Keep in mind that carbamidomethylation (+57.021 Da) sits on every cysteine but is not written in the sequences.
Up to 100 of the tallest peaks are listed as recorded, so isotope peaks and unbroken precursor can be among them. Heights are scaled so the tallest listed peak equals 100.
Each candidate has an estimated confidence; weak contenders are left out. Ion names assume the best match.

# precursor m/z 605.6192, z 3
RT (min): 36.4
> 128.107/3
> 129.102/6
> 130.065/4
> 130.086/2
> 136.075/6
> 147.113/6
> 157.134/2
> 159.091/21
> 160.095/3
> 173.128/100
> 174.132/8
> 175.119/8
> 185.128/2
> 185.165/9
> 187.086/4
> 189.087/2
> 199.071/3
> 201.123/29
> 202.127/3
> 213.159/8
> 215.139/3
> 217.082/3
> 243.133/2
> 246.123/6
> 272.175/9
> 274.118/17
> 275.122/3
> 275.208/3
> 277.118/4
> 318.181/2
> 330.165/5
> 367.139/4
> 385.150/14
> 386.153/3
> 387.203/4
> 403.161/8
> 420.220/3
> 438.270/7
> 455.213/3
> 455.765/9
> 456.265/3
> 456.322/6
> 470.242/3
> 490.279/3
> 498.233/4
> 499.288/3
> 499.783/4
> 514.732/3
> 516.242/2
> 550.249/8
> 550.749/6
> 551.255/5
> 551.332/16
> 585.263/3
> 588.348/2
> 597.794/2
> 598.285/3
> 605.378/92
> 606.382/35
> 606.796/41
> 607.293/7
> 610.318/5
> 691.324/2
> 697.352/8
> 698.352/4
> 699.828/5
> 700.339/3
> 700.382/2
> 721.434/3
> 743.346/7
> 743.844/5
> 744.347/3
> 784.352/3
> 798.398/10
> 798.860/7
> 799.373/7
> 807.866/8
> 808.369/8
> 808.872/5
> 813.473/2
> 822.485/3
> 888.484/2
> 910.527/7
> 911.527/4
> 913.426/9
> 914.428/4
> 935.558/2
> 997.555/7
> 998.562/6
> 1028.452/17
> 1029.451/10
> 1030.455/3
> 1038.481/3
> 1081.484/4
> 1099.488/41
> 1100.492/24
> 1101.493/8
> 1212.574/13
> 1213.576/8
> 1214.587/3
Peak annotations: y(1) +K 147.113 | y(2) +K 275.208 | y(3) +Y 438.270 | y(5) +GD 610.318 | y(6) +S 697.352 | y(7) +T 798.398 | y(8) +D 913.426 | y(9) +D 1028.452 | y(9)++ 514.732 | y(10) +A 1099.488 | y(10)++ 550.249 | y(11) +I 1212.574 | y(12)++ +W 699.828 | y(13)++ +S 743.346 | y(14)++ +E 807.866 | b(2) +SL 201.123 | b(3) +E 330.165 | y(1)-H2O 129.102 | y(1)-NH3 130.086 | y(10)-H2O 1081.484 | y(14)-H2O++ 798.860 | b(5)-H2O 585.263 | a(2) 173.128 | int(IA-CO) 157.134 | int(IA) 185.128 | int(TS) 189.087 | int(ES-H2O) 199.071 | int(LE-CO) 215.139 | int(ES) 217.082 | int(LE) 243.133 | int(SW-CO) 246.123 | int(SW) 274.118 | int(ESW-H2O) 385.150 | int(SWI) 387.203 | int(ESW) 403.161 | int(LESW) 516.242 | imm. Y 136.075 | imm. W 159.091 | imm. W iso1 160.095 | a(2) iso1 174.132 | b(2) iso1 202.127 | int(SW) iso1 275.122 | int(ESW-H2O) iso1 386.153 | y(10)++ iso1 550.749 | y(10)++ iso2 551.255 | y(6) iso1 698.352 | y(13)++ iso1 743.844 | y(13)++ iso2 744.347 | y(14)++ iso1 808.369 | y(14)++ iso2 808.872 | y(8) iso1 914.428 | y(9) iso1 1029.451 | y(9) iso2 1030.455 | y(10) iso1 1100.492 | y(10) iso2 1101.493 | y(11) iso1 1213.576 | y(11) iso2 1214.587
Best candidate: SLESWIADDTSGDYKK
Assignment confidence: 99%
Formula: C79H119N19O30; Calculated monoisotopic mass: 1813.8370 Da; Explained intensity: 60%; Bonds covered: 13 of 15; Taxon: Nezara viridula; Observed mass: 1813.836 Da

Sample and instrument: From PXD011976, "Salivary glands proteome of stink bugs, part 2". The sample is from Nezara viridula. Experimental condition: material: salivary glands; sex and stage: mature female; extract: soluble protein extract, trypsin digest. The sample was digested using trypsin. Measured on Q Exactive Plus.